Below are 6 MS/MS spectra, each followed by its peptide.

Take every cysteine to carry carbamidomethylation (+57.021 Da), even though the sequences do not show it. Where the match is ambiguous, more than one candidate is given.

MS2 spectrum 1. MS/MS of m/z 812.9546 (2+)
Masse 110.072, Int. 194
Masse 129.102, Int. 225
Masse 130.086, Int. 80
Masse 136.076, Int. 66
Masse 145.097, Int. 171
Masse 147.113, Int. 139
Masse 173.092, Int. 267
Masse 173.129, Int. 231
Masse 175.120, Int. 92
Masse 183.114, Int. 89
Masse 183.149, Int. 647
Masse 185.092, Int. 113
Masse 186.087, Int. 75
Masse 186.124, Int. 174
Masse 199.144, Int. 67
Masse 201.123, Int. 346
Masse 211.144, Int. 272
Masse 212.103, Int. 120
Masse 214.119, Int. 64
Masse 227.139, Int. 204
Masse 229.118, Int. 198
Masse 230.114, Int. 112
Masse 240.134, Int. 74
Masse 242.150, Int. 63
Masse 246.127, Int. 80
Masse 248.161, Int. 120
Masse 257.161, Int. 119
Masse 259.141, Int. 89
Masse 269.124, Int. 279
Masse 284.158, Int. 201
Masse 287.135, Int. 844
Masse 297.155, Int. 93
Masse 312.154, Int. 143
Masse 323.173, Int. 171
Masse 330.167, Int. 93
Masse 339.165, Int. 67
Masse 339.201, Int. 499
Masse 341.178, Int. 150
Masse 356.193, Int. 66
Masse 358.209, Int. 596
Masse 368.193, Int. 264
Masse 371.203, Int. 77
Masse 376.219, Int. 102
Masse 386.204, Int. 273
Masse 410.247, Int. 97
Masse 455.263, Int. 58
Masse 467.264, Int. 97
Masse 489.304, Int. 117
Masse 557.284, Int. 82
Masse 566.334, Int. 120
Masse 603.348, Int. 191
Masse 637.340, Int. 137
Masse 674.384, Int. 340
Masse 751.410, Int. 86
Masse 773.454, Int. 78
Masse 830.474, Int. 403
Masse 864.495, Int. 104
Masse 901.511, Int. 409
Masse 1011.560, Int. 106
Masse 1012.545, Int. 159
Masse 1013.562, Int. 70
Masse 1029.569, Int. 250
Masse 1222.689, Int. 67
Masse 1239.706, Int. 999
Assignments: y12 = 1239.71 | b4 = 287.14 | PI-CO internal = 183.15 | y3-H2O = 358.21 | PIQ internal = 339.20 | y9 = 901.51 | y8 = 830.47 | y6 = 674.38 | b4-H2O = 269.12 | b5 = 386.20 | PI internal = 211.14 | b2 = 173.09 | b5-H2O = 368.19 | y10 = 1029.57 | y1-H2O = 129.10 | y5 = 603.35 | a2 = 145.10 | y10-NH3 = 1012.55 | y1 = 147.11 | y2 = 248.16 | b3-H2O = 212.10 | PIQAGV internal = 566.33 | y4 = 489.30 | b3 = 230.11 | y10-H2O = 1011.56 | y3 = 376.22 | PIQAG internal = 467.26 | a4 = 259.14 | y1-NH3 = 130.09 | y7 = 773.45 | AN internal = 186.09 | y12-NH3 = 1222.69 | NLQ internal = 356.19 | GGV internal = 214.12 | IQ internal = 242.15
Possible identities:
#1 TAGGVPIQAGVANLQTK: very strong, 99%

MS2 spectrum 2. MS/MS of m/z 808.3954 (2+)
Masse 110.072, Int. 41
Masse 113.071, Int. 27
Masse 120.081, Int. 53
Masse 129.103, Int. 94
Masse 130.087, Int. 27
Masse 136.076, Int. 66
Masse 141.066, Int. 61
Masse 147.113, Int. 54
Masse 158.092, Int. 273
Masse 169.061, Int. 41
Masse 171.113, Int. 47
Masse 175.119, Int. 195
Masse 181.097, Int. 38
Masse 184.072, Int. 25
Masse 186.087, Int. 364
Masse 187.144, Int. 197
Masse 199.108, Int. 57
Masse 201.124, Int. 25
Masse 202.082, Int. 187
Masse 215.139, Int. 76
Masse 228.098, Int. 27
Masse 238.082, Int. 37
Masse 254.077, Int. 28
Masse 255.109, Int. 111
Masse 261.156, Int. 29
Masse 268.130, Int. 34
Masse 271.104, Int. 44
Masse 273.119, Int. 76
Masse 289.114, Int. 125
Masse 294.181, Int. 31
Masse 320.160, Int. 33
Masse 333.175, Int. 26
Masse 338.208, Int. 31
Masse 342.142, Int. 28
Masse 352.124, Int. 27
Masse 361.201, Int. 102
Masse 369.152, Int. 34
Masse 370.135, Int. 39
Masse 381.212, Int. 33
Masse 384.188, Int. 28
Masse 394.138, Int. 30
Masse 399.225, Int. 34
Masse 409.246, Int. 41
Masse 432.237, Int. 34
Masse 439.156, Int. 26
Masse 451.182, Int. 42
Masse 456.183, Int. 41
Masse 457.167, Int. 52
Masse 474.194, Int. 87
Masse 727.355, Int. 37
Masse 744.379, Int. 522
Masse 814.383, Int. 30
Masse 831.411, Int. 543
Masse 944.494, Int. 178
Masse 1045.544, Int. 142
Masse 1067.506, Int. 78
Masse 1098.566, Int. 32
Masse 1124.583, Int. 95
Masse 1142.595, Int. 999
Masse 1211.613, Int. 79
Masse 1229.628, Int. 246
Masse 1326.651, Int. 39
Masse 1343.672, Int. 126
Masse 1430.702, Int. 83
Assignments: y10 = 1142.60 | y7 = 831.41 | y6 = 744.38 | b2 = 186.09 | a2 = 158.09 | y11 = 1229.63 | TL-CO internal = 187.14 | y1 = 175.12 | SN internal = 202.08 | y8 = 944.49 | y9 = 1045.54 | y12 = 1343.67 | SNS internal = 289.11 | b3-H2O = 255.11 | y2 = 361.20 | y10-H2O = 1124.58 | b5 = 474.19 | y13 = 1430.70 | y11-H2O = 1211.61 | b3 = 273.12 | TL internal = 215.14 | PT internal = 199.11 | b5-NH3 = 457.17 | PT-CO internal = 171.11 | SNS-H2O internal = 271.10 | b2-NH3 = 169.06 | b5-H2O = 456.18 | b4-NH3 = 370.14 | y12-NH3 = 1326.65 | PT-H2O internal = 181.10 | y6-NH3 = 727.36 | SPTL internal = 399.23 | y3 = 432.24 | b4-H2O = 369.15 | y7-NH3 = 814.38 | PTNA internal = 384.19 | LS internal = 201.12 | SN-H2O internal = 184.07
Possible identities:
#1 NASNSPTLSPTNAWR: very strong, 99%

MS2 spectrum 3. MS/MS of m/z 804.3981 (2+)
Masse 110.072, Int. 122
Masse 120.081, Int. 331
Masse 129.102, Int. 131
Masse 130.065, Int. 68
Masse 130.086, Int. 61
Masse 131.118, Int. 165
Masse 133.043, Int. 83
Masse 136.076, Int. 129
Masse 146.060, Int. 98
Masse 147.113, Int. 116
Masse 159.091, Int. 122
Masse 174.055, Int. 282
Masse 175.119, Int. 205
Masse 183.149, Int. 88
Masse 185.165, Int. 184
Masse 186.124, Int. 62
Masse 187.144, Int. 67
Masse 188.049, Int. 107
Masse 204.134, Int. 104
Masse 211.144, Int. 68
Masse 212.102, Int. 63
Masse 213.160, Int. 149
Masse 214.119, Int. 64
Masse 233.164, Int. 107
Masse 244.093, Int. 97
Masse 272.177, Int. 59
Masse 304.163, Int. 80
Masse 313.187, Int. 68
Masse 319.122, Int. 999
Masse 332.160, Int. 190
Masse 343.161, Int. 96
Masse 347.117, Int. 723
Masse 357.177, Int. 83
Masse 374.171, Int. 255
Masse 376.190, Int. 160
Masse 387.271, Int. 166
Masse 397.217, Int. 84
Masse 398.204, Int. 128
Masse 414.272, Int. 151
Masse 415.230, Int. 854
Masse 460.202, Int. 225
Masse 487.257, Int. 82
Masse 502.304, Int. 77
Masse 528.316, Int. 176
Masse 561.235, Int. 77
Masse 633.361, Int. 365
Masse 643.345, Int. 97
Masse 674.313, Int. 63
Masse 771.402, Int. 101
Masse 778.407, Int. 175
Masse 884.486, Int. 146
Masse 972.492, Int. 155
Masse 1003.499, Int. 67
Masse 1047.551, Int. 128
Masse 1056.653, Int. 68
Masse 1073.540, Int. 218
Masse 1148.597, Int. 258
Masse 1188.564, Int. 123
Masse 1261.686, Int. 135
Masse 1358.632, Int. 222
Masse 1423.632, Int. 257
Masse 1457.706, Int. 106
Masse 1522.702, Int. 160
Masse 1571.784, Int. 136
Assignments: a2 = 319.12 | y4 = 415.23 | b2 = 347.12 | y10 = 1148.60 | b3 = 460.20 | y5 = 528.32 | y8 = 884.49 | y11 = 1261.69 | y1-H2O = 129.10 | imm Y = 136.08 | y9 = 1047.55 | y4-NH3 = 398.20 | imm W = 159.09 | y1 = 147.11 | y2 = 204.13 | y7 = 771.40 | y6 = 643.35 | QD internal = 244.09 | LP-CO internal = 183.15 | IQD internal = 357.18 | a1 = 133.04 | LP internal = 211.14 | PN internal = 212.10 | y2-H2O = 186.12 | y1-NH3 = 130.09
Possible identities:
#1 CWITYIQDLPNGK: very strong, 99%

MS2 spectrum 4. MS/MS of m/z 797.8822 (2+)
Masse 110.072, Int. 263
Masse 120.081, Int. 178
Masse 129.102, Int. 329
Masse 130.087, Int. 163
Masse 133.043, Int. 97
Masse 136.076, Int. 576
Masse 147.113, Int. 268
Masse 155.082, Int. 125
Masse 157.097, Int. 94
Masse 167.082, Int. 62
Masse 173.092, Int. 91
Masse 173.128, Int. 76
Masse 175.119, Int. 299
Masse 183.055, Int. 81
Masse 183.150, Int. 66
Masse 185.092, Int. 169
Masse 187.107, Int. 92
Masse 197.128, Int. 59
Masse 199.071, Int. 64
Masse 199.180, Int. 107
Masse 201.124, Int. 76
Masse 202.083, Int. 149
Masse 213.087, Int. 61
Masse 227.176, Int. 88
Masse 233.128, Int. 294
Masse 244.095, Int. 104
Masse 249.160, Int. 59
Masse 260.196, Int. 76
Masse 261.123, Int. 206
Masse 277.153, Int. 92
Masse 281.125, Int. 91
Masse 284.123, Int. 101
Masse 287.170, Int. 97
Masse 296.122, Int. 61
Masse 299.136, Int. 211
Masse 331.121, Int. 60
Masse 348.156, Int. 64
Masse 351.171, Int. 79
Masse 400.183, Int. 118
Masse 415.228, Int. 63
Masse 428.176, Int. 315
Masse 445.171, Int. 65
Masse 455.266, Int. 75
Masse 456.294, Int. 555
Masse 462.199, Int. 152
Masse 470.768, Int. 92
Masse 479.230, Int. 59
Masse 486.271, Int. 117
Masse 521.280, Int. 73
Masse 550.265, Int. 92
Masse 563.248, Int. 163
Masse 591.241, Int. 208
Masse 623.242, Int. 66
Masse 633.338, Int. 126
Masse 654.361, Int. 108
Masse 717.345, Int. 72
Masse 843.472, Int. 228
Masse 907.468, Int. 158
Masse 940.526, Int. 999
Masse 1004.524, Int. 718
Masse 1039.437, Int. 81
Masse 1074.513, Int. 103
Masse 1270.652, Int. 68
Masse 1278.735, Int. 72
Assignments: y9-CH4SO = 940.53 | y9 = 1004.52 | imm Y = 136.08 | y1-H2O = 129.10 | PSNE internal = 428.18 | a2 = 233.13 | y1 = 147.11 | y8-CH4SO = 843.47 | PSN internal = 299.14 | b5 = 591.24 | b2 = 261.12 | imm F = 120.08 | a5 = 563.25 | y1-NH3 = 130.09 | y8 = 907.47 | b4 = 462.20 | y6-CH4SO = 633.34 | y5-CH4SO = 486.27 | PPLFAQ internal = 654.36 | y3-CH4SO = 287.17 | y5 = 550.27 | PSN-H2O internal = 281.13 | y3 = 351.17 | PPLF internal = 455.27 | b4-NH3 = 445.17 | b3 = 348.16 | y4-CH4SO = 415.23 | y4 = 479.23
Possible identities:
#1 YPSNEPPLFAQGM[Oxidation]K: very strong, 99%

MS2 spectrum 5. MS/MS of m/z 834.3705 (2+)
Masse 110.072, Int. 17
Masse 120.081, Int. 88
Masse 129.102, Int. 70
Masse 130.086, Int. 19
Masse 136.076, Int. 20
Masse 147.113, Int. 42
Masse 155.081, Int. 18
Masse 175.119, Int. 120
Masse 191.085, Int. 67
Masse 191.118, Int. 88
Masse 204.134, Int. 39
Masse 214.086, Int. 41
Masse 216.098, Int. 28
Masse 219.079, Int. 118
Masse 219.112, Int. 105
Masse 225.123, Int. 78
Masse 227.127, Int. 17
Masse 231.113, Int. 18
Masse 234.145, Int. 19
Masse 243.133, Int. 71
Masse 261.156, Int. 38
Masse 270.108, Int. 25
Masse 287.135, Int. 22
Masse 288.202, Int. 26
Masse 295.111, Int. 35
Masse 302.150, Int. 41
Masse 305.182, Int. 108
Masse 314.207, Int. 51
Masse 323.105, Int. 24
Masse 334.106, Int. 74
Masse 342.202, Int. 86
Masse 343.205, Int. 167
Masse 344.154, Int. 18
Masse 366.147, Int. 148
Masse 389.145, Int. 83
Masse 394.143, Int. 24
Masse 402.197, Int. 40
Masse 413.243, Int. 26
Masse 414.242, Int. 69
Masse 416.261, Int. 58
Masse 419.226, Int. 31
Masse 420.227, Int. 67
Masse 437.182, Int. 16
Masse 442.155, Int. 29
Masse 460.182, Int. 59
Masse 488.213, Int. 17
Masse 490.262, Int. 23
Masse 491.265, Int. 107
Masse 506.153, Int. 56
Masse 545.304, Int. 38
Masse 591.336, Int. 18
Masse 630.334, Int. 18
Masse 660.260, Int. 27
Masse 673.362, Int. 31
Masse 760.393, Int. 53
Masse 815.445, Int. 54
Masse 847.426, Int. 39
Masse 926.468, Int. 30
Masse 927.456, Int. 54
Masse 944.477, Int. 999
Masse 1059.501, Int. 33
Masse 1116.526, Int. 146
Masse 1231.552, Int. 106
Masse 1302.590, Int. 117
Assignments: y8 = 944.48 | b3 = 366.15 | y10 = 1116.53 | y1 = 175.12 | M[Oxidation]A internal = 219.08 | y12 = 1302.59 | y11 = 1231.55 | b2 = 219.11 | a2 = 191.12 | imm F = 120.08 | M[Oxidation]AD internal = 334.11 | M[Oxidation]A-CO internal = 191.09 | y3 = 416.26 | y8-NH3 = 927.46 | y6 = 760.39 | b3-CH4SO = 302.15 | y7 = 847.43 | y4 = 545.30 | FM[Oxidation] internal = 295.11 | y9 = 1059.50 | y5 = 673.36 | y8-H2O = 926.47 | SQ internal = 216.10 | b7-CH4SO = 660.26 | y2 = 288.20 | GDP internal = 270.11 | b5-CH4SO = 488.21 | b4 = 437.18
Possible identities:
#1 AFM[Oxidation]ADGDPSSQEQLR: very strong, 99%

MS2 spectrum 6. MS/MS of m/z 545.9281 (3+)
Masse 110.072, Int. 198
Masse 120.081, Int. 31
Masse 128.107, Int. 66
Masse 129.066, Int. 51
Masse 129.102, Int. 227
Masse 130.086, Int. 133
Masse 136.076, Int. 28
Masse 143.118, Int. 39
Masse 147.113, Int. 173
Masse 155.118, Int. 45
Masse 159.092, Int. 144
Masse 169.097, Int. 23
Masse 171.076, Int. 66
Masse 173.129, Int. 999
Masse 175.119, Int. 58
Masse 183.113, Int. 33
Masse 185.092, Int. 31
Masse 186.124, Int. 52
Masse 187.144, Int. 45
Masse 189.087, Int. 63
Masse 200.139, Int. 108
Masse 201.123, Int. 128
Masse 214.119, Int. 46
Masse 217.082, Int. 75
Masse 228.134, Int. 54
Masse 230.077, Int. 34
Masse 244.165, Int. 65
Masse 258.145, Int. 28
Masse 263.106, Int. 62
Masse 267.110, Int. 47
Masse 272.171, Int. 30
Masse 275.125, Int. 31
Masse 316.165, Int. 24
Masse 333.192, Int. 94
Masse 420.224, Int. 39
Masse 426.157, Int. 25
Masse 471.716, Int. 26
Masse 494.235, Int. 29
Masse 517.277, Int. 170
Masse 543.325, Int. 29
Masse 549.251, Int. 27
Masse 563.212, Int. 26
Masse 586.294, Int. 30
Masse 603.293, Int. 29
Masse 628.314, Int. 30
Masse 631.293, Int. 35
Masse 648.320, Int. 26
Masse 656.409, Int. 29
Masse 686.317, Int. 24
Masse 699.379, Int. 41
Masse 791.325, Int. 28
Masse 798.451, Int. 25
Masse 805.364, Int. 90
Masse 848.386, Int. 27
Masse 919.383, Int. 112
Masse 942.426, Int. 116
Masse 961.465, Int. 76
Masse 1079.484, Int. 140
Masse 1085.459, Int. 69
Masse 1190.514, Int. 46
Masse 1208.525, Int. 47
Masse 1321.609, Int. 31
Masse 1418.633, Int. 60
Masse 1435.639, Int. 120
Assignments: a2 = 173.13 | y1-H2O = 129.10 | imm H = 110.07 | y1 = 147.11 | y4 = 517.28 | imm W = 159.09 | y8 = 1079.48 | y1-NH3 = 130.09 | b2 = 201.12 | y7 = 942.43 | NL-CO internal = 200.14 | y2 = 333.19 | y6 = 805.36 | y11-NH3 = 1418.63 | NL internal = 228.13 | VN-CO internal = 186.12 | EH internal = 267.11 | y9 = 1208.53 | VN internal = 214.12 | y9-H2O = 1190.51 | y3 = 420.22 | b2-H2O = 183.11 | PS internal = 185.09 | HH internal = 275.13 | y10 = 1321.61 | y5-NH3 = 628.31 | NLEH internal = 494.24 | HHCQ internal = 563.21 | y7 2+ = 471.72 | HCQ internal = 426.16 | y2-NH3 = 316.17
Possible identities:
#1 TVNLEHHCQPSWK: very strong, 99%

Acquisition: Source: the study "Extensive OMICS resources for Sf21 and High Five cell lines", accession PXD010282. Species listed for the study: Spodoptera frugiperda and Trichoplusia ni. For digestion, trypsin was used. Processing: isotope clusters collapsed and converted to charge 1; other peaks left as measured.